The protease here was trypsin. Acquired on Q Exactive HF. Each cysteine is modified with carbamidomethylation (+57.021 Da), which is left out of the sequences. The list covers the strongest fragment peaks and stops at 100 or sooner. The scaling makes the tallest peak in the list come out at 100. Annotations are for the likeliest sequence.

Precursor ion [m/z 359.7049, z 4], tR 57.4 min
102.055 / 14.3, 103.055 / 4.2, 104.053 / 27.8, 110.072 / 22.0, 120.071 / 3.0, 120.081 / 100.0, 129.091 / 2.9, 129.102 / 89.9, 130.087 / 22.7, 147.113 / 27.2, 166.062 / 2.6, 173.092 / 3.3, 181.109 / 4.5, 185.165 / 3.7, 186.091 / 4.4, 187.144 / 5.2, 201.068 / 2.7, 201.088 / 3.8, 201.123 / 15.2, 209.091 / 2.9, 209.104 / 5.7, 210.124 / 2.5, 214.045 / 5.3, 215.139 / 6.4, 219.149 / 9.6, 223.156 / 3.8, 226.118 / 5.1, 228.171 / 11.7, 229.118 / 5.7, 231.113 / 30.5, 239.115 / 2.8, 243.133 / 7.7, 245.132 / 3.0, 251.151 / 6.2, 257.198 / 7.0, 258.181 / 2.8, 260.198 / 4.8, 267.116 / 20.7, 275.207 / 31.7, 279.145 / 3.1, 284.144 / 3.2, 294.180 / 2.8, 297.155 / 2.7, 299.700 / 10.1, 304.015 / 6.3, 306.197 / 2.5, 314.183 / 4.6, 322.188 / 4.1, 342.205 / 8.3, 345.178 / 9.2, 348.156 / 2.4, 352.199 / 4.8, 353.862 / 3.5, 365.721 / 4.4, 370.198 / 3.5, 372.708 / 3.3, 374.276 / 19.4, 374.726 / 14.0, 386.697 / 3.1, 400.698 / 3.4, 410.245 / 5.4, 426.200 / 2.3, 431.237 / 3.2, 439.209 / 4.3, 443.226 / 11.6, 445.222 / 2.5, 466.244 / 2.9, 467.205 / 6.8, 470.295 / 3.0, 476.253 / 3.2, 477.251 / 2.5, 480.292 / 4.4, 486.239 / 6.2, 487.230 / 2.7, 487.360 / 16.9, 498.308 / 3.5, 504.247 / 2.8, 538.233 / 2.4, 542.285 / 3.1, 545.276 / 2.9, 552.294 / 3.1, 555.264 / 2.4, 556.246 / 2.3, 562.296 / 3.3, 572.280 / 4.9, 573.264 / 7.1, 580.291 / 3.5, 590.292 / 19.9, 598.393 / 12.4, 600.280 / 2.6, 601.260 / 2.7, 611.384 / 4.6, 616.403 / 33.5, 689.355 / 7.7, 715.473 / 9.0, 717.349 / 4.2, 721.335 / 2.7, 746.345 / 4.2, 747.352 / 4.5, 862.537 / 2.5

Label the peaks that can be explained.
147.113 (y1) | 275.207 (y2) | 374.276 (y3) | 487.360 (y4) | 616.403 (y5) | 715.473 (y6) | 862.537 (y7) | 445.222 (b4) | 721.335 (b6) | 129.102 (y1-H2O) | 130.087 (y1-NH3) | 257.198 (y2-H2O) | 258.181 (y2-NH3) | 598.393 (y5-H2O) | 299.700 (y5-H2O++) | 314.183 (NKA internal) | 342.205 (VEL internal) | 348.156 (AEF internal) | 443.226 (NKAE internal) | 470.295 (ELVK internal) | 476.253 (KAEF internal) | 102.055 (immonium E) | 104.053 (immonium M) | 120.081 (immonium F)

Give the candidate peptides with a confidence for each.
* MNKAEFVELVKK [high]

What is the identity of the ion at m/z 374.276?
The ion y3 gives the peak at m/z 374.276; it corresponds to the last 3 residues (VKK), charge 1+.

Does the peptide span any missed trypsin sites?
n = 2; after K3 and K11.